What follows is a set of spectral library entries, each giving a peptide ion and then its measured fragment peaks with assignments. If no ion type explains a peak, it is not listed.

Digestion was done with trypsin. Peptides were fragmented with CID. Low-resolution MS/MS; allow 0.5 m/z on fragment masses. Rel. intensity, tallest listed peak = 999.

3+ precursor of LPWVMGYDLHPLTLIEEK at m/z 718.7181
397.21 43 b3
496.36 72 b4
540.51 41 y9^2
732.48 40 y6
764.70 389 y13^2
830.25 999 y14^2
847.38 37 b7
879.77 620 y15^2
940.30 147 b16^2
942.59 726 y8
943.61 340 y8 isotope
962.45 198 b8
972.83 699 y16^2
1075.49 98 b9
1076.54 52 b9 isotope
1079.69 58 y9
1080.71 42 y9 isotope
Certainty: firm, 99%

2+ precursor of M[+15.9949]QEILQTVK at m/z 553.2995
246.32 46 y2
258.21 50 b2-H2O
259.17 124 b2-NH3
276.19 266 b2
347.33 187 y3
388.25 53 b3-NH3
405.25 415 b3
475.37 360 y4
476.44 130 y4 isotope
570.43 48 y5-H2O
588.42 753 y5
589.39 187 y5 isotope
631.35 87 b5
684.57 45 y6-NH3
701.54 999 y6
702.53 255 y6 isotope
741.48 45 b6-H2O
759.43 77 b6
812.53 124 y7-H2O
830.54 870 y7
831.55 297 y7 isotope
941.58 150 b8-H2O or y8-NH3
958.58 70 y8
959.53 64 b8
Certainty: firm, 99%

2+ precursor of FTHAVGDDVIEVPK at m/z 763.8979
386.30 173 b3
457.23 317 b4
556.32 299 b5
639.96 903 y12^2
971.49 999 y9
972.52 373 y9 isotope
1070.62 634 y10
1071.78 203 y10 isotope
1141.62 411 y11
1142.61 137 y11 isotope
1184.59 195 b11
1283.64 461 b12
1284.67 212 b12 isotope
Certainty: firm, 99%

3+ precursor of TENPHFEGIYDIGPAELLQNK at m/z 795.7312
389.35 60 y3
456.94 426 b8^2 or y8^2
485.53 244 y9^2
502.31 156 y4
503.36 58 y4 isotope
542.00 94 y10^2
599.48 70 y11^2
615.47 184 y5
616.46 55 y5 isotope
643.52 115 b11-H2O^2
652.53 483 b11^2
709.12 459 b12^2
815.56 84 y7
886.27 162 b16^2
895.46 117 b8-NH3 or y8-NH3
912.59 999 y8
913.62 546 y8 isotope
942.80 220 b17^2
952.60 54 y9-NH3
969.60 945 y9
970.63 434 y9 isotope
999.34 323 b18^2
1025.56 170 b9
1026.54 70 b9 isotope
1063.27 202 b19^2
1078.35 86 y19^2
1082.68 80 y10
1083.73 57 y10 isotope
1188.58 56 b10
1197.66 64 y11
1303.71 123 b11
1304.74 82 b11 isotope
1416.69 104 b12
1417.65 74 b12 isotope
1473.75 152 b13
1474.73 81 b13 isotope
Certainty: firm, 99%

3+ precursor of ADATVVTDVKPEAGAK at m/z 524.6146
187.06 38 b2
240.13 32 b3-H2O
341.19 53 b4-H2O
359.24 27 b4
400.40 177 y8^2
557.87 625 y11^2
572.25 112 y6
607.47 773 y12^2
658.01 437 y13^2
693.55 999 y14^2
751.07 110 y15^2
Certainty: firm, 99%